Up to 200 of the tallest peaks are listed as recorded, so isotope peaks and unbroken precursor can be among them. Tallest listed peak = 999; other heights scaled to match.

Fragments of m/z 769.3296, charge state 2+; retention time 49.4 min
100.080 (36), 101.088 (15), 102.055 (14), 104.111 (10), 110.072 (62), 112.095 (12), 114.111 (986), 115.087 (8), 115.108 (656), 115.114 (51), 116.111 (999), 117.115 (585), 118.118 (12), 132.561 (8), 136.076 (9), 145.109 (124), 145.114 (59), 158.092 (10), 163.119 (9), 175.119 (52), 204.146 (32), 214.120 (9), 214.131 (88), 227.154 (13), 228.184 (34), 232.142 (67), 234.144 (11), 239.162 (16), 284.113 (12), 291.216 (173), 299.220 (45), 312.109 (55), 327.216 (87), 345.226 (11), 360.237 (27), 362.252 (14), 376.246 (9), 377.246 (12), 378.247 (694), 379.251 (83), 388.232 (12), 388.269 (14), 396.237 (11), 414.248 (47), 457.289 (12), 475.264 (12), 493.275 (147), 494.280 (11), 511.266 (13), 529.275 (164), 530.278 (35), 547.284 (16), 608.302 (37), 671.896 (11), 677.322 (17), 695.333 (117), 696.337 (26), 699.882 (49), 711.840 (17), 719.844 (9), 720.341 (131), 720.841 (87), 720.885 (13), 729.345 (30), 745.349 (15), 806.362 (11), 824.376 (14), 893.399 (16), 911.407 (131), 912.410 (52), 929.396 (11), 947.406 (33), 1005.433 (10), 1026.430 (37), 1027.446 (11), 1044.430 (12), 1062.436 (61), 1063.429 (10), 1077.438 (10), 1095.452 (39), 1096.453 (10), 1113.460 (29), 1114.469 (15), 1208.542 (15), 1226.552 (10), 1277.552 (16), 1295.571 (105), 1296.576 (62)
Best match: [iTRAQ4plex]-S[Phospho]LSDSESDDSK[iTRAQ4plex] (confidence 0.85) / [iTRAQ4plex]-SLS[Phospho]DSESDDSK[iTRAQ4plex] (confidence 0.15)
Modified residues: an iTRAQ 4-plex tag on the N-terminus, phosphorylation on S1 and an iTRAQ 4-plex tag on K11; Monoisotopic mass: 1536.6436 Da; Mass error: +0.7 ppm; Matched intensity: 84%; Bonds covered: 10 of 10; Species: Mus musculus; Observed mass: 1536.645 Da; Order not shown by the fragments: none
Peak identities (best match):
116.111 tag reporter
114.111 tag reporter
378.247 y(2)
115.108 tag reporter
117.115 tag reporter
291.216 y(1)
529.275 b(4)-H3PO4
493.275 y(3)
720.341 precursor-H3PO4(2+)
911.407 y(7)
145.109 cleaved tag
695.333 y(5)
720.841 precursor-H3PO4(2+) M+1
327.216 b(2)-H3PO4
379.251 y(2) M+1
1062.436 b(9)-H3PO4
312.109 b(1)
912.410 y(7) M+1
115.114 tag reporter
414.248 b(3)-H3PO4
1095.452 y(9)-H2O
608.302 y(4)
1026.430 y(8)
530.278 b(4)-H3PO4 M+1
947.406 b(8)-H3PO4
1113.460 y(9)
360.237 y(2)-H2O
696.337 y(5) M+1
677.322 y(5)-H2O
893.399 y(7)-H2O
1208.542 y(10)-H2O
745.349 b(6)-H3PO4
1114.469 y(9) M+1
102.055 Imm-E
824.376 y(6)
284.113 a(1)
475.264 y(3)-H2O
118.118 tag reporter M+1
806.362 y(6)-H2O
494.280 y(3) M+1
1096.453 y(9)-H2O M+1
1226.552 y(10)

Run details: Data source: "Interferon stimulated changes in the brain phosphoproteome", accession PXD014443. Source organism: Mus musculus. The sample: material: primary astrocytes; extract: singly phosphorylated peptides; fraction: 2. Enzyme used for proteolysis: trypsin. Instrument = Q Exactive.